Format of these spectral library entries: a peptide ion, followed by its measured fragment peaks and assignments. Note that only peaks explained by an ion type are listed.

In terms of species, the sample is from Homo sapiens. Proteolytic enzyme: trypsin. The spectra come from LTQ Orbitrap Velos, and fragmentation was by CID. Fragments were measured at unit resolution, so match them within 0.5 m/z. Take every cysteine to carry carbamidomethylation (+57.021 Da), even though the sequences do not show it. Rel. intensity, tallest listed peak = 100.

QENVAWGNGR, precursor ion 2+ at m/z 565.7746
mass=258.2;height=2 "b2"
mass=355.2;height=3 "b3-NH3"
mass=403.3;height=21 "y4"
mass=404.3;height=3 "y4 iso1"
mass=454.3;height=8 "b4-NH3"
mass=455.3;height=1 "b4-NH3 iso1"
mass=471.3;height=2 "b4"
mass=525.2;height=13 "b5-NH3"
mass=526.2;height=3 "b5-NH3 iso1"
mass=557.0;height=100 "parent-H2O++"
mass=589.3;height=16 "y5"
mass=590.3;height=5 "y5 iso1"
mass=660.4;height=16 "y6"
mass=661.4;height=5 "y6 iso1"
mass=711.4;height=6 "b6-NH3"
mass=712.3;height=1 "b6-NH3 iso1"
mass=728.4;height=2 "b6"
mass=873.5;height=3 "y8"
Match confidence: confident, 99%

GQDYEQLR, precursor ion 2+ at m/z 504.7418
mass=157.1;height=3 "y1-H2O"
mass=175.2;height=4 "y1"
mass=186.1;height=4 "b2"
mass=288.3;height=4 "y2"
mass=416.3;height=8 "y3"
mass=464.3;height=3 "b4"
mass=496.1;height=100 "parent-H2O++"
mass=545.3;height=6 "y4"
mass=708.4;height=7 "y5"
mass=823.4;height=20 "y6"
Match confidence: probable, 90%
Not ruled out: ALDLDSSCK, unlikely, 5%